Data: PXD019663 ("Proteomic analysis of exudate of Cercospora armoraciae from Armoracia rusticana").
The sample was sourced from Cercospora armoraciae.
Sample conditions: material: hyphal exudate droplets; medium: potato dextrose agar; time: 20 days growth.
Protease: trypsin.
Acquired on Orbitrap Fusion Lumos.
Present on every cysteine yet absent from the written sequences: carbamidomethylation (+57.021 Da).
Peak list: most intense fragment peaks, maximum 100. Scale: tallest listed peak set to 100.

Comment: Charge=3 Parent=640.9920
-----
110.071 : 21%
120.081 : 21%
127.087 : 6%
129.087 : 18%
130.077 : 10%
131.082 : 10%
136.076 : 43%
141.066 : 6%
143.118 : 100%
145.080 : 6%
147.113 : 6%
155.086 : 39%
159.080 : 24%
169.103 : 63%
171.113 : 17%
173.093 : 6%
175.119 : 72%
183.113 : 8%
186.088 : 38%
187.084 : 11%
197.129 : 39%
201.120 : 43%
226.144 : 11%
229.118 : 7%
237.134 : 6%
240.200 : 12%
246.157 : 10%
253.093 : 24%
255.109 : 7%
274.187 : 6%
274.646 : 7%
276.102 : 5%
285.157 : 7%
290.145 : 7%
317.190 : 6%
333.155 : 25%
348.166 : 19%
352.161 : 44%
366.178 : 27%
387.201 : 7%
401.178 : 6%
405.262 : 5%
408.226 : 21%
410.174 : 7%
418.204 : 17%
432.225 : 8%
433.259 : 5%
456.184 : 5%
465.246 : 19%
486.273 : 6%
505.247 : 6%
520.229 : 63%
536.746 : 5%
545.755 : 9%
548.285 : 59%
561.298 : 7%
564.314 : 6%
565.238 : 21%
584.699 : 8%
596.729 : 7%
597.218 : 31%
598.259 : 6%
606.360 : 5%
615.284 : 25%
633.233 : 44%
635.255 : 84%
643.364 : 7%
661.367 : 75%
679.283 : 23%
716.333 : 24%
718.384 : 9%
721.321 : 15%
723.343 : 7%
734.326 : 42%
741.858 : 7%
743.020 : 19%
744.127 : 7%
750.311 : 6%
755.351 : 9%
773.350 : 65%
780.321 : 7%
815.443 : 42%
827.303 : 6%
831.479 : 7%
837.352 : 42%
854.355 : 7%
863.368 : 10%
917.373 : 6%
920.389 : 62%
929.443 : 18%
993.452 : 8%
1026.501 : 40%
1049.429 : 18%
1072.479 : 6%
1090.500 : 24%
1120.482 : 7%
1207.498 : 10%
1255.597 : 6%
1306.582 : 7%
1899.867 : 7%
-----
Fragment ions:
* 110.071 = Imm-H
* 143.118 = a2
* 171.113 = b2
* 175.119 = y1
* 290.145 = y2
* 352.161 = VHD internal
* 366.178 = HDL internal
* 401.178 = y3-17
* 410.174 = y7-18^2
* 418.204 = y3
* 433.259 = PVVH internal
* 465.246 = VHDL internal
* 536.746 = y10-18^2
* 545.755 = y10^2
* 548.285 = PVVHD internal
* 565.238 = y4
* 615.284 = y5-64
* 661.367 = PVVHDL internal
* 679.283 = y5
* 716.333 = y6-64
* 718.384 = b7
* 773.350 = y7-64
* 780.321 = y6
* 831.479 = b8
* 837.352 = y7
* 929.443 = y9-64
* 993.452 = y9
* 1026.501 = y10-64
* 1072.479 = y10-18
* 1090.500 = y10
Match: GIPVVHDLPGVGTNM[Oxidation]QDR
Reliability: high
Next best: none
PTMs: oxidation on M15
Calculated monoisotopic mass: 1919.9523 Da
Error: +0.9 ppm
Backbone bonds with an ion: 11 of 17
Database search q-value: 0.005
Precursor neutral mass: 1919.954 Da
Termini: one end was not made by the enzyme